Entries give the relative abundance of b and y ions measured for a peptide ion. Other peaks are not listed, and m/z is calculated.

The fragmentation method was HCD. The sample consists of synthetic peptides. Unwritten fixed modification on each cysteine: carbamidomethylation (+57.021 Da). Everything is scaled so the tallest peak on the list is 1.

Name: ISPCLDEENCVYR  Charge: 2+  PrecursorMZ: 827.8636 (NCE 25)
175.119 : 0.010 y1; 201.123 : 0.013 b2; 338.182 : 0.015 y2; 437.251 : 0.006 y3; 458.207 : 0.008 b4; 571.291 : 0.007 b5;
597.281 : 0.008 y4; 679.279 : 0.019 y10²⁺; 686.318 : 0.004 b6; 711.324 : 0.018 y5; 727.806 : 1.000 y11²⁺; 771.322 : 0.085 y12²⁺;
815.360 : 0.003 b7; 840.367 : 0.020 y6; 944.403 : 0.002 b8; 969.409 : 0.026 y7; 1058.446 : 0.001 b9; 1084.436 : 0.063 y8;
1197.521 : 0.049 y9; 1317.545 : 0.003 b11; 1357.551 : 0.020 y10; 1454.604 : 0.028 y11; 1480.608 : 0.001 b12; 1541.636 : 0.002 y12

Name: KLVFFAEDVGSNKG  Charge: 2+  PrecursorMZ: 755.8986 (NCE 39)
204.134 : 0.961 y2; 242.186 : 0.590 b2; 318.177 : 0.504 y3; 341.255 : 0.762 b3; 405.209 : 0.374 y4; 462.231 : 1.000 y5;
488.323 : 0.404 b4; 561.299 : 0.686 y6; 635.392 : 0.216 b5; 676.326 : 0.342 y7; 706.429 : 0.101 b6; 805.369 : 0.193 y8;
835.471 : 0.081 b7; 876.406 : 0.290 y9; 950.498 : 0.310 b8; 1023.474 : 0.247 y10; 1170.543 : 0.188 y11; 1269.611 : 0.089 y12

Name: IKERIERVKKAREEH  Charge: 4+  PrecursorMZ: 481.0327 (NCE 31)
156.077 : 0.443 y1; 242.186 : 0.035 b2; 285.119 : 0.079 y2; 371.229 : 0.068 b3; 384.891 : 0.150 y9³⁺; 385.232 : 0.083 b6²⁺;
414.162 : 0.023 y3; 427.610 : 0.020 b10³⁺; 449.249 : 0.018 y7²⁺; 463.283 : 0.137 b7²⁺; 465.600 : 0.027 y11³⁺; 498.783 : 0.080 y8²⁺;
503.323 : 0.054 b12³⁺; 517.634 : 0.323 y12³⁺; 546.337 : 0.250 b13³⁺; 560.648 : 0.446 y13³⁺; 576.864 : 0.042 b9²⁺; 589.351 : 0.916 b14³⁺;
603.346 : 1.000 y14³⁺; 641.300 : 0.025 y5; 769.457 : 0.050 b6

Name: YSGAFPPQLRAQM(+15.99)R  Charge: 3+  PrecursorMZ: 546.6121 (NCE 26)
175.119 : 0.011 y1; 251.103 : 0.168 b2; 308.124 : 0.052 b3; 379.161 : 0.078 b4; 508.277 : 0.039 y8²⁺; 526.230 : 0.032 b5;
556.803 : 0.860 y9²⁺; 630.338 : 0.521 y10²⁺; 665.856 : 0.120 y11²⁺; 694.367 : 1.000 y12²⁺; 737.883 : 0.615 y13²⁺

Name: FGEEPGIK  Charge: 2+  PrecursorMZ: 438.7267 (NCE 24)
147.113 : 0.158 y1; 205.097 : 0.273 b2; 334.140 : 0.084 b3; 414.271 : 0.299 y4; 463.182 : 0.032 b4; 543.314 : 0.122 y5;
672.356 : 0.367 y6; 729.378 : 1.000 y7

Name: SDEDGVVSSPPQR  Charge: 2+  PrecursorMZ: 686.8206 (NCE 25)
175.119 : 0.056 y1; 203.066 : 0.111 b2; 332.109 : 0.073 b3; 400.230 : 0.042 y3; 447.136 : 0.089 b4; 497.283 : 0.578 y4;
504.157 : 0.095 b5; 584.315 : 0.310 y5; 603.226 : 0.332 b6; 643.305 : 0.022 y12²⁺; 671.347 : 0.843 y6; 702.294 : 0.151 b7;
770.416 : 1.000 y7; 789.326 : 0.038 b8; 869.484 : 0.093 y8; 876.358 : 0.035 b9; 926.505 : 0.118 y9; 1041.532 : 0.086 y10

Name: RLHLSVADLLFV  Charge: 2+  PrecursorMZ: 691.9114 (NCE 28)
118.086 : 0.009 y1; 265.155 : 0.358 y2; 270.192 : 0.007 b2; 353.722 : 0.008 b6²⁺; 378.239 : 0.026 y3; 389.240 : 0.014 b7²⁺;
407.251 : 0.012 b3; 446.754 : 0.638 b8²⁺; 491.323 : 0.003 y4; 503.296 : 1.000 b9²⁺; 520.335 : 0.024 b4; 559.838 : 0.442 b10²⁺;
607.367 : 0.007 b5; 633.372 : 0.122 b11²⁺; 706.436 : 0.034 b6; 777.473 : 0.022 b7; 892.500 : 0.145 b8; 1005.584 : 0.228 b9;
1118.668 : 0.409 b10; 1265.736 : 0.012 b11

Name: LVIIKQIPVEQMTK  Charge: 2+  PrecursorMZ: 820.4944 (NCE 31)
147.113 : 0.245 y1; 213.160 : 0.571 b2; 248.160 : 0.123 y2; 326.244 : 0.609 b3; 379.201 : 0.077 y3; 439.328 : 0.129 b4;
507.260 : 0.122 y4; 567.423 : 0.031 b5; 601.334 : 0.156 y10²⁺; 636.302 : 0.082 y5; 657.876 : 0.133 y11²⁺; 695.481 : 0.208 b6;
714.418 : 0.160 y12²⁺; 735.371 : 0.030 y6; 763.952 : 0.053 y13²⁺; 808.565 : 0.212 b7; 832.423 : 1.000 y7; 945.507 : 0.300 y8;
1073.566 : 0.354 y9; 1201.661 : 0.400 y10; 1314.745 : 0.129 y11; 1427.829 : 0.053 y12

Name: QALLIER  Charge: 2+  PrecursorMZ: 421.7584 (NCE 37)
175.119 : 1.000 y1; 200.103 : 0.092 b2; 304.162 : 0.269 y2; 313.187 : 0.055 b3; 417.246 : 0.604 y3; 530.330 : 0.612 y4;
643.414 : 0.471 y5; 714.451 : 0.128 y6

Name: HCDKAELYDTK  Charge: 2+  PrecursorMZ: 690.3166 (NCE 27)
147.113 : 0.153 y1; 248.160 : 1.000 y2; 298.097 : 0.446 b2; 363.187 : 0.212 y3; 413.124 : 0.185 b3; 427.695 : 0.041 b7²⁺;
509.227 : 0.032 b8²⁺; 526.251 : 0.149 y4; 541.219 : 0.110 b4; 566.740 : 0.297 b9²⁺; 612.256 : 0.052 b5; 617.264 : 0.158 b10²⁺;
621.787 : 0.654 y10²⁺; 639.335 : 0.165 y5; 741.298 : 0.182 b6; 768.377 : 0.098 y6; 839.415 : 0.175 y7; 854.383 : 0.203 b7;
967.509 : 0.231 y8; 1017.446 : 0.249 b8; 1082.536 : 0.491 y9; 1132.473 : 0.879 b9; 1233.521 : 0.090 b10; 1242.567 : 0.466 y10

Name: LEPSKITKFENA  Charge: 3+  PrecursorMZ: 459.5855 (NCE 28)
204.098 : 0.041 y2; 243.134 : 0.317 b2; 278.160 : 0.001 b5²⁺; 333.140 : 0.008 y3; 340.187 : 0.001 b3; 411.721 : 0.002 y7²⁺;
475.769 : 0.060 y8²⁺; 480.209 : 0.013 y4; 519.285 : 0.063 y9²⁺; 555.314 : 0.003 b5; 567.811 : 1.000 y10²⁺; 587.329 : 0.004 b10²⁺;
608.304 : 0.025 y5; 632.333 : 0.030 y11²⁺; 644.351 : 0.003 b11²⁺; 709.352 : 0.071 y6; 822.436 : 0.055 y7; 950.531 : 0.025 y8;
1037.563 : 0.022 y9

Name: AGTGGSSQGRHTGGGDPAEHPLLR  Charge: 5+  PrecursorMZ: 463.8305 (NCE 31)
129.066 : 0.091 b2; 175.119 : 0.111 y1; 230.114 : 0.027 b3; 249.674 : 0.171 y4²⁺; 288.203 : 0.046 y2; 311.515 : 0.048 y8³⁺;
318.203 : 0.114 y5²⁺; 382.724 : 0.034 y6²⁺; 401.287 : 0.069 y3; 418.243 : 0.067 y7²⁺; 440.562 : 0.016 y13³⁺; 466.769 : 0.881 y8²⁺;
498.340 : 1.000 y4; 557.289 : 0.151 y16³⁺; 581.304 : 0.050 y11²⁺; 599.975 : 0.018 y17³⁺; 609.815 : 0.086 y12²⁺; 628.986 : 0.044 y18³⁺;
635.399 : 0.214 y5; 657.996 : 0.036 y19³⁺; 660.339 : 0.029 y13²⁺; 677.003 : 0.039 y20³⁺; 692.303 : 0.017 b16²⁺; 696.011 : 0.091 y21³⁺;
703.301 : 0.012 b9; 740.830 : 0.019 b17²⁺; 764.441 : 0.128 y6; 835.478 : 0.069 y7; 932.531 : 0.091 y8